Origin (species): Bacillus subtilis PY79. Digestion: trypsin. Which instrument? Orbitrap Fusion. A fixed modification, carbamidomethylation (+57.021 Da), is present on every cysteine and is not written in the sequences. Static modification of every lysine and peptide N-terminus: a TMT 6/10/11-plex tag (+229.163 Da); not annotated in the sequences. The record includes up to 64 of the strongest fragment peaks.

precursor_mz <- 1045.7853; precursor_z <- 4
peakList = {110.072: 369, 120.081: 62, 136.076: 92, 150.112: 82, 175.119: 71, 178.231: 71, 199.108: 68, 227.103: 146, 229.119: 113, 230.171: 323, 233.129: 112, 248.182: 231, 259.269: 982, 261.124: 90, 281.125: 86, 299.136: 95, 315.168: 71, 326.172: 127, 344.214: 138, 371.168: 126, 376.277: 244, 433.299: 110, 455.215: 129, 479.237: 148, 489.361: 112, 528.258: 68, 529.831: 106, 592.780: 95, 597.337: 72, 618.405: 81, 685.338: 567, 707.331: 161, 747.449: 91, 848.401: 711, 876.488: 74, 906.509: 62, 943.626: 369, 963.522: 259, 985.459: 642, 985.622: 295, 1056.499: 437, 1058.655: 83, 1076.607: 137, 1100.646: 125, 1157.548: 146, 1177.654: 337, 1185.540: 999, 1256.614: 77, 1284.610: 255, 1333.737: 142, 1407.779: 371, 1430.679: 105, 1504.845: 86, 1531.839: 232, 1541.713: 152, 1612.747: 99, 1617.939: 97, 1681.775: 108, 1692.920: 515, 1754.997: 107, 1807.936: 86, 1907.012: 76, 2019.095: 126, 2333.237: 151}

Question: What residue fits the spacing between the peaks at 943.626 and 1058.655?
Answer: That is a gap of 115.029, so it matches aspartate (D) (residue mass 115.027).

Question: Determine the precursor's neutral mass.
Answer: The expression (m/z − 1.00728) × 4 evaluates to 4179.112 Da.

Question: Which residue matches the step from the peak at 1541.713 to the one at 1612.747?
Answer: Subtraction gives 71.034, which matches the residue mass of alanine (A) (71.037).

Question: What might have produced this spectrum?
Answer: NPEN[Deamidated]YHAEVEQASFGTGVLVDGLDFSDDKLLQGR
How sure: fairly high, 85%
Lower-ranked matches: anything else (very low, 15%)

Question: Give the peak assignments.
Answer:
110.072 Imm-H
120.081 Imm-F
136.076 Imm-Y
175.119 y1
199.108 int. PE-CO
227.103 int. PE
229.119 int. EV
230.171 tag ion
315.168 int. GTGV
344.214 b1
529.831 y7++
685.338 b4
707.331 b10++
848.401 b5
943.626 y6
985.459 b6
1056.499 b7
1058.655 y7
1157.548 a8
1185.540 b8
1256.614 a9
1284.610 b9
1407.779 y10
1541.713 b11
1612.747 b12
1681.775 b13-H2O
1692.920 y13
1807.936 y14
1907.012 y15

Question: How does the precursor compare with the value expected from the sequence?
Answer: The calculated m/z is 1045.7773, so the error is +7.6 ppm.

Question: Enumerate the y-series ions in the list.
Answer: y1, y6, y7, y10, y13, y14 and y15.

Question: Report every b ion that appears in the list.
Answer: b1, b4, b5, b6, b7, b8, b9, b10, b11 and b12.